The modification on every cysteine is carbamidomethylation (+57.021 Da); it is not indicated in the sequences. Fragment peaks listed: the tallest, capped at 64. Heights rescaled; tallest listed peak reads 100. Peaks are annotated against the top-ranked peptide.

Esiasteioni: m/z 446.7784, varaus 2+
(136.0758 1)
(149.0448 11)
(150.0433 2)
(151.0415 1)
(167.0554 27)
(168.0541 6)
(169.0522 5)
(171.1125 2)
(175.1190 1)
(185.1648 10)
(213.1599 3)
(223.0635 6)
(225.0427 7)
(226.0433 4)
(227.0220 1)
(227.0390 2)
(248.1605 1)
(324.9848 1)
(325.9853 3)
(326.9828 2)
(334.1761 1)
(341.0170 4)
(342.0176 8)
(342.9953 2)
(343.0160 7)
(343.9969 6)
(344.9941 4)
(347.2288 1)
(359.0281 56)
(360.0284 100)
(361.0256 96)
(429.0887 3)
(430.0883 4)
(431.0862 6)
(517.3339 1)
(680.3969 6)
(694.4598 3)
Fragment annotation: 248.1605 -> y2 +TK, 347.2288 -> y3 +V, 517.3339 -> y5 +GI, 680.3969 -> y6 +Y, 213.1599 -> b2 +LV, 185.1648 -> a2, 136.0758 -> imm. Y
Peptide: LVYGIVTK (fairly high, 90%)
Bond coverage: 4 of 7
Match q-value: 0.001
Protein match: CBS domain (A0A0F7SGK8)
Location: 147-154
Stretches of unproven order: L1-V2, G4-I5, T7-K8

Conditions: Sample organism: Phaffia rhodozyma. Recorded for this sample: strain: CBS 6938; genotype: wild type; material: cells; time: 12 h culture; extract: K-ε-GG ubiquitin remnant peptide enrichment. Protein digestion was performed with trypsin. Run on Q Exactive HF-X, fragmented with HCD.